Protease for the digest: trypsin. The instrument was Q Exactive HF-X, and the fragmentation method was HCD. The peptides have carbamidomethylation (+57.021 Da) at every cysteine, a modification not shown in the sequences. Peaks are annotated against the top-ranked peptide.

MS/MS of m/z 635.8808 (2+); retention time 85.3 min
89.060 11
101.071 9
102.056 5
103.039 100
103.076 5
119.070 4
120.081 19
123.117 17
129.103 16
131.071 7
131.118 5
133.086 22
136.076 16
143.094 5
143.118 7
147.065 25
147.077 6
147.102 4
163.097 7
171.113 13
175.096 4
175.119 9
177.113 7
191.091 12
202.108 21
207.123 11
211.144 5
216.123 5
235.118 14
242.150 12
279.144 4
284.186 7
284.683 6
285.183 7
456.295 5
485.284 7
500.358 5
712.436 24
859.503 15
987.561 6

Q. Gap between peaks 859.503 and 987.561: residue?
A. The match is glutamine (Q): gap 128.058, residue mass 128.059.

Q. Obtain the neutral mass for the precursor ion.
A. Multiplying (m/z − 1.00728) by 2 gives a neutral mass of 1269.747 Da.

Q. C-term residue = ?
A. Residue: arginine (R).

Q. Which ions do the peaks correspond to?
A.
mz,ion
175.119,y1 +R
500.358,y4 +VLL
712.436,y6 +PD
859.503,y7 +F
987.561,y8 +Q
171.113,b2 +VA
485.284,y8-H2O++
143.118,a2
101.071,immonium Q
120.081,immonium F

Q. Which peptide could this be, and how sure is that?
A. VALQFPDVLLR (prob. 0.99)